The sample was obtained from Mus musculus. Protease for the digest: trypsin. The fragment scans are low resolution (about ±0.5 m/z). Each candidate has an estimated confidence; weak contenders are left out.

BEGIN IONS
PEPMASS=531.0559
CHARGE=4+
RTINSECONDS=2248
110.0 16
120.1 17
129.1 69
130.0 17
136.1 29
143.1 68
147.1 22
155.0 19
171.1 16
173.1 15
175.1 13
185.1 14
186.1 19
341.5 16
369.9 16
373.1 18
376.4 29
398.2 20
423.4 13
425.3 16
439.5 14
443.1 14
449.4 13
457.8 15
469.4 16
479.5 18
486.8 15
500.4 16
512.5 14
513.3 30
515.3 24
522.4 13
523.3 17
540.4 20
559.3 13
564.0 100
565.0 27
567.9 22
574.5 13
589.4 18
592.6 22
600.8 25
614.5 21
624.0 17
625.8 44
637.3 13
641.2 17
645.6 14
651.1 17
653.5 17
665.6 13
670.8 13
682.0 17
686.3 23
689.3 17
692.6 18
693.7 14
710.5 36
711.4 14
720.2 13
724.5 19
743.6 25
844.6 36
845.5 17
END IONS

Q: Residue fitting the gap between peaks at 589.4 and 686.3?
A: The observed gap, 96.9, agrees with the residue mass of proline (P), 97.1.

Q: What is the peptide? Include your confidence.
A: GISGKGPILATPGKTGPAATQAK - 0.99

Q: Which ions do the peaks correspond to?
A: 129.1 [y1-H2O], 143.1 [a2], 147.1 [y1], 171.1 [b2], 425.3 [b5-H2O], 500.4 [b6 or y5-H2O], 515.3 [y11^2+], 564.0 [y12^2+], 589.4 [y6], 614.5 [y13^2+], 686.3 [y7], 710.5 [b8], 711.4 [b8 13C], 743.6 [y8], 844.6 [y9], 845.5 [y9 13C]

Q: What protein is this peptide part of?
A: Treacle protein (Tcof1, O08784), residues 314 to 336.

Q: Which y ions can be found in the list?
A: y1, y6, y7, y8, y9, y11, y12 and y13.